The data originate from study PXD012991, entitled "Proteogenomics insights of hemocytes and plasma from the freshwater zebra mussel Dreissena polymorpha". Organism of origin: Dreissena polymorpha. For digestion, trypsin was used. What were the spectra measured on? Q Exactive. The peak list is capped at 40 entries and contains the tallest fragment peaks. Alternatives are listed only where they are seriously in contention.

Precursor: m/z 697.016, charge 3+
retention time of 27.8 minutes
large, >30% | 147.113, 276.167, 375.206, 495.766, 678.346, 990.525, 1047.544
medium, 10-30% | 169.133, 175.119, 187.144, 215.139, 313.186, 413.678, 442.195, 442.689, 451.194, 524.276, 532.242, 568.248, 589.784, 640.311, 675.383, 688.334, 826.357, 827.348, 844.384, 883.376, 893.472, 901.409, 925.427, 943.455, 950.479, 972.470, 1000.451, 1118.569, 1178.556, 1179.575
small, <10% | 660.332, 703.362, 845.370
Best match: M(ox)ATH(cam)TQGTVVPSKPFSAEK
Confidence: 35%
Other candidates: other, probability 65%
Peak annotations:
147.113,y(1)
678.346,y(6)
893.472,y(8)
990.525,y(9)
495.766,y(9) 2+
451.194,b(8) 2+
1000.451,b(9)
660.332,y(6)-H2O
883.376,b(8)-H2O
1178.556,b(11)-H2O
589.784,b(11)-H2O 2+
313.186,internal-PSK
532.242,internal-PFSAE